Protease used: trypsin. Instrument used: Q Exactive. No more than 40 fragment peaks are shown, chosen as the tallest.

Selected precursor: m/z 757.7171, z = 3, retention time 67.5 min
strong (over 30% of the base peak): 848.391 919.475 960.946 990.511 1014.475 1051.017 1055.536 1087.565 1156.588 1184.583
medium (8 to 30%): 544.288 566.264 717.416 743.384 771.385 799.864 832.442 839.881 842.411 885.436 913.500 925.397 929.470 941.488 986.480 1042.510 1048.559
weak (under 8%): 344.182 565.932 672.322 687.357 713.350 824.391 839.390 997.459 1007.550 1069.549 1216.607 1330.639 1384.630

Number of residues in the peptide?
It has 21 residues.

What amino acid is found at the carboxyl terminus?
Lysine, symbol K.

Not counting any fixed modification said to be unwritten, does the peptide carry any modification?
The answer is no.

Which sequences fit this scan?
AVGWGRTNVNEPASDTLQEVK - 99%

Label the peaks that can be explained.
717.416 y6, 832.442 y7, 919.475 y8, 990.511 y9, 1087.565 y10, 544.288 y10++, 1216.607 y11, 1330.639 y12, 929.470 y17++, 1051.017 y19++, 941.488 b9, 1055.536 b10, 1184.583 b11, 1069.549 y10-H2O, 1042.510 y19-NH3++, 913.500 a9, 1156.588 a11

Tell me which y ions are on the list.
y6, y7, y8, y9, y10, y11, y12, y17 and y19.

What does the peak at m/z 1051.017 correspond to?
m/z 1051.017 represents y19++, namely the last 19 residues (GWGRTNVNEPASDTLQEVK), charge 2+.

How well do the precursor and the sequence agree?
Expected m/z 757.7170; deviation +0.2 ppm.

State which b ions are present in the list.
b9, b10 and b11.